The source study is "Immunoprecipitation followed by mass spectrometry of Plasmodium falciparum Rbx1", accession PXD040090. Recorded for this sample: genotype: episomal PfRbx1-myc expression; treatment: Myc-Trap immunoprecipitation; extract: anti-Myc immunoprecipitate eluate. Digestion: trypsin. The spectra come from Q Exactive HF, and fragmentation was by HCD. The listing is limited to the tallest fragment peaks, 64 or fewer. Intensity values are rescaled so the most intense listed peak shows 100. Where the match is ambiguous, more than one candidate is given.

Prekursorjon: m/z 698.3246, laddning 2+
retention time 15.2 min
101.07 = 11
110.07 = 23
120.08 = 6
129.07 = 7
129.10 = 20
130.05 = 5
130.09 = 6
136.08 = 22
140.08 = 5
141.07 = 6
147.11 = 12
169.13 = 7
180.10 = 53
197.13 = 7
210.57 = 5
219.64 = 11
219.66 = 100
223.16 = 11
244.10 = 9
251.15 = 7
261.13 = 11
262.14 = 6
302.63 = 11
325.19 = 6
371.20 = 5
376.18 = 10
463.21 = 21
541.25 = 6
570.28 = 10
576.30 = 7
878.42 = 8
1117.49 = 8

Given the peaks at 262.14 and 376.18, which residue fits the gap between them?
gap=114.04; residue=asparagine (N); residue mass=114.04

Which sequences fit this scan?
LM(+15.99)QESTNISNDK (secure, 99%)

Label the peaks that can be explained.
  101.07 imm Q
  129.10 y1-H2O
  130.09 y1-NH3
  147.11 y1
  197.13 b2-CH4SO
  261.13 b2
  262.14 y2
  376.18 y3
  463.21 y4
  576.30 y5
  878.42 y8
  1117.49 b10-NH3

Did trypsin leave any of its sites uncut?
Missed cleavages: none.